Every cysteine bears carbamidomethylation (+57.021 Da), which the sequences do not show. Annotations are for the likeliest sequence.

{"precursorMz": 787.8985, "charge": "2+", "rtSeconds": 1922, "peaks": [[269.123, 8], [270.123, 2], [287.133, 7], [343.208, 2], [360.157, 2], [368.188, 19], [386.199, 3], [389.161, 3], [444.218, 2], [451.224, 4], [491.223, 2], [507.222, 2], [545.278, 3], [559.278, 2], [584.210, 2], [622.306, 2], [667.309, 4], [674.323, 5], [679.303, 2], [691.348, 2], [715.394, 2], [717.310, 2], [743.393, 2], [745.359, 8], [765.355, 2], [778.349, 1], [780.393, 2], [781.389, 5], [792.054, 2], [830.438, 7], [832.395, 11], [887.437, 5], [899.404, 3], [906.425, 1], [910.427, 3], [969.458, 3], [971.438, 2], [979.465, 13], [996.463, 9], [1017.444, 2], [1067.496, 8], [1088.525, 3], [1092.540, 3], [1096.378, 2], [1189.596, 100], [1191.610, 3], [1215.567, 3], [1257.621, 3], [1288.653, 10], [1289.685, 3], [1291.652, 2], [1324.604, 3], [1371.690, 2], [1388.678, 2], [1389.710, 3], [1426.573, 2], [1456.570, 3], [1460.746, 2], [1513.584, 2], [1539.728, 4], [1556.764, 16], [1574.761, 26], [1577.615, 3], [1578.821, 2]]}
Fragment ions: 343.208 -> y3 +PAR | 545.278 -> y5 +MA | 674.323 -> y6 +E | 745.359 -> y7 +A | 832.395 -> y8 +S | 979.465 -> y9 +F | 1092.540 -> y10 +I | 1189.596 -> y11 +P | 1288.653 -> y12 +V | 1389.710 -> y13 +T | 1460.746 -> y14 +A | 287.133 -> b3 +NAT | 386.199 -> b4 +V | 743.393 -> b7 +PIF | 830.438 -> b8 +S | 1371.690 -> y13-H2O | 269.123 -> b3-H2O | 368.188 -> b4-H2O | 1215.567 -> b12-NH3
Suggested sequence: NATVPIFSAEMAPAR (0.99)
Modifications: none | Elemental formula: C69H111N19O21S | Calculated mass: 1573.7923 Da | Error: -6.2 ppm | Explained intensity: 57% | Cleavages seen: 11 of 14 | Taxon: Periconia digitata | Measured neutral mass: 1573.782 Da

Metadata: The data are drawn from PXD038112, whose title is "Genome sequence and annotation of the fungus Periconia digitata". Taxonomy: Periconia digitata. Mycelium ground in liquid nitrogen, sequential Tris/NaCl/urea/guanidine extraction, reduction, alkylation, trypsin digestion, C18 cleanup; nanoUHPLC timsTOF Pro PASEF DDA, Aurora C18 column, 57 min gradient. Conditions of this sample: strain: Y3 (CNCM I-4278); material: mycelium. The protein sample was treated with trypsin for digestion. Data acquired on timsTOF Pro.